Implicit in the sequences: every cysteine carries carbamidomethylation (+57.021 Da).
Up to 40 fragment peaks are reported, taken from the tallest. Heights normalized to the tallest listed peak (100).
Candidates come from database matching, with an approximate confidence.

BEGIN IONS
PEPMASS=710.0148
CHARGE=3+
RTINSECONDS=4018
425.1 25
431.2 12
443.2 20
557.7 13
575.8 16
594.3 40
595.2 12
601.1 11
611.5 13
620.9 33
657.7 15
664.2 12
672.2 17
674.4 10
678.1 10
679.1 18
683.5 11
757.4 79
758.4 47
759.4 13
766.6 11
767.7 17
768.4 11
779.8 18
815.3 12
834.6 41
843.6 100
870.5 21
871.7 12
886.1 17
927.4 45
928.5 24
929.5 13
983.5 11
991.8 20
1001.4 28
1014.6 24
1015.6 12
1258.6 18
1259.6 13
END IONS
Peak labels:
* 431.2 = y4
* 594.3 = y5
* 757.4 = y6
* 870.5 = y7
* 927.4 = y8
* 1014.6 = y9
* 657.7 = y12++
* 843.6 = y15++
* 443.2 = b4
* 815.3 = b7
* 1001.4 = b9
* 557.7 = b10++
* 1258.6 = b12
* 834.6 = y15-H2O++
* 425.1 = b4-H2O
* 983.5 = b9-H2O
* 620.9 = b12-H2O++
* 595.2 = y5 isotope
* 758.4 = y6 isotope
* 871.7 = y7 isotope
* 928.5 = y8 isotope
* 1015.6 = y9 isotope
* 1259.6 = b12 isotope
Peptide: EQGQPFQGQ[+0.9840]LSGLYYNGLK
Est. probability: 85%
Other candidates: EQGQPFQ[+0.9840]GQLSGLYYNGLK (10%)
PTMs: deamidation on Q9
Chemical formula: C96H142N24O31
Calculated monoisotopic mass: 2127.0273 Da
Bond coverage: 9 of 18
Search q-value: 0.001
Order not shown by the fragments: E1-Q4, P5-Q7, G8-Q9, N16-K19

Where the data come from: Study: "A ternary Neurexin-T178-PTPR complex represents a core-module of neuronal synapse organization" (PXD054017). The study covers Mus musculus and Rattus norvegicus. Sample conditions: material: brain membrane fraction; treatment: affinity purification with anti-NRX1A; method: Orbitrap Elite, CID top10. Cleaved with trypsin. Dissociation method: CID. Fragment m/z values are accurate only to about 0.5.